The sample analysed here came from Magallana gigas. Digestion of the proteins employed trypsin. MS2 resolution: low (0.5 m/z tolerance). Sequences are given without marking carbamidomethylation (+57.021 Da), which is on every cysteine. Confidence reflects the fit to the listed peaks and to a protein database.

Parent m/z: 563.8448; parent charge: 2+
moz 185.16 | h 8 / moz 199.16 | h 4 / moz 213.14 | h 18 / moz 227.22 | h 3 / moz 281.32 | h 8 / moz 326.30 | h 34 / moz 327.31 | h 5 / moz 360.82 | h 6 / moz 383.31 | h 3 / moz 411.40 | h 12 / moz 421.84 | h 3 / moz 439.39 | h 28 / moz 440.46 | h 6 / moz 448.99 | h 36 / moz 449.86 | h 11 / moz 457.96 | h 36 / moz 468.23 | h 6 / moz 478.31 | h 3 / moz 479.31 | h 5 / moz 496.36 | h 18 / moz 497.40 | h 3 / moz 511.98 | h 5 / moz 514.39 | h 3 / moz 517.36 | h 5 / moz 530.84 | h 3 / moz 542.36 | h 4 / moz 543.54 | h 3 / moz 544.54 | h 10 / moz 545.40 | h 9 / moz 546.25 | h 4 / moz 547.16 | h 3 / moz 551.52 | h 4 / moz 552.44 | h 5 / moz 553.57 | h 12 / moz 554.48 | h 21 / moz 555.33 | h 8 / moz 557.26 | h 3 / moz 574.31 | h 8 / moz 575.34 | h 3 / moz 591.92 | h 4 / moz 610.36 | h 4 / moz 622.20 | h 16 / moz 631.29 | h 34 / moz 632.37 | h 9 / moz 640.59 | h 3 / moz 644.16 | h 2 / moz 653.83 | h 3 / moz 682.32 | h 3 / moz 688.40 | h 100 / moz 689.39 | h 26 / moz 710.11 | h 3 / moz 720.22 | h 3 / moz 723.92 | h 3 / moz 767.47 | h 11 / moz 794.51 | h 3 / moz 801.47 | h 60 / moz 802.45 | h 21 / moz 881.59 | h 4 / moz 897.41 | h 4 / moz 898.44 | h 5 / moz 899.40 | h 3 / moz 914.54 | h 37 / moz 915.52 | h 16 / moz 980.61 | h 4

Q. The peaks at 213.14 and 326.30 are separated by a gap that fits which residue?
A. The distance between the peaks is 113.16, which fits the residue mass of leucine or isoleucine (L/I), 113.08.

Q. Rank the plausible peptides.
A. VLIIGGGPSSVK - 0.99

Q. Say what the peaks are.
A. y8 = 688.40, y9 = 801.47, y10 = 914.54, y10-H2O++ = 448.99, y10++ = 457.96, y7 = 631.29, b3 = 326.30, b4 = 439.39, y8 M+1 = 689.39, y9 M+1 = 802.45, b2 = 213.14, b5 = 496.36, y10 M+1 = 915.52, a4 = 411.40, y7 M+1 = 632.37, a2 = 185.16, y6 = 574.31, b4 M+1 = 440.46, y5 = 517.36, b7 = 610.36, b11 = 980.61, b10 = 881.59, y11++ = 514.39, y6-NH3 = 557.26, b5 M+1 = 497.40, y6 M+1 = 575.34, b5-H2O = 478.31, b9 = 794.51

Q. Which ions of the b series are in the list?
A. b2, b3, b4, b5, b7, b9, b10 and b11.

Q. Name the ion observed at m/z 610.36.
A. The ion at m/z 610.36 is b7, corresponding to the first 7 residues (VLIIGGG), charge 1+.

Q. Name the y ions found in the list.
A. y5, y6, y7, y8, y9, y10 and y11.